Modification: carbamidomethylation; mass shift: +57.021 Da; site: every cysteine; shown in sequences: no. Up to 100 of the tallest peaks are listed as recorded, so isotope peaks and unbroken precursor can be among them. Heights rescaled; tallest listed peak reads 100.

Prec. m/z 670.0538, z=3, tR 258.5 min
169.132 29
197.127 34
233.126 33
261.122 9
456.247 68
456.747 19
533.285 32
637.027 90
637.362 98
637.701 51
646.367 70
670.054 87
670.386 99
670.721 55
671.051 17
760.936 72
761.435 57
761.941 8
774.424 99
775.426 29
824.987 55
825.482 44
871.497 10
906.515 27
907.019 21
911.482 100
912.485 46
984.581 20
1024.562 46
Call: VPYKGALAAIIHQLMGGLR
Confidence: 0.99
Chemical formula: C92H154N26O22S
Error: -2.8 ppm
Share of listed intensity explained: 100%
Backbone bonds with an ion: 10 of 18
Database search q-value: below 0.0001
Protein's organism: Pseudomonas putida
Neutral mass: 2007.140 Da
Residues the ladder does not order: G5-A9, M15-R19
Assignments: 911.482 y8, 774.424 y7, 670.386 parent+++ isotope, 637.362 y18+++ isotope, 637.027 y18+++, 670.054 parent+++, 760.936 y15++, 646.367 y6, 456.247 y8++, 761.435 y15++ isotope, 670.721 parent+++ 2nd isotope, 824.987 y16++, 637.701 y18+++ 2nd isotope, 1024.562 y9, 912.485 y8 isotope, 825.482 y16++ isotope, 197.127 b2, 233.126 int PY-CO, 533.285 y5, 169.132 a2, 775.426 y7 isotope, 906.515 y17++, 907.019 y17++ isotope, 984.581 b10, 456.747 y8++ isotope, 671.051 parent+++ 3rd isotope, 871.497 b9, 261.122 int PY, 761.941 y15++ 2nd isotope

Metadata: The biological material was derived from Pseudomonas putida KT2440. Recorded for this sample: strain: PaW85 (KT2440 isogenic); material: whole cells; genotype: rluA deletion; medium: M9 glucose + casamino acids; time: mid-log phase. The digest was prepared with trypsin. Measurements were performed with LTQ Orbitrap XL as the instrument.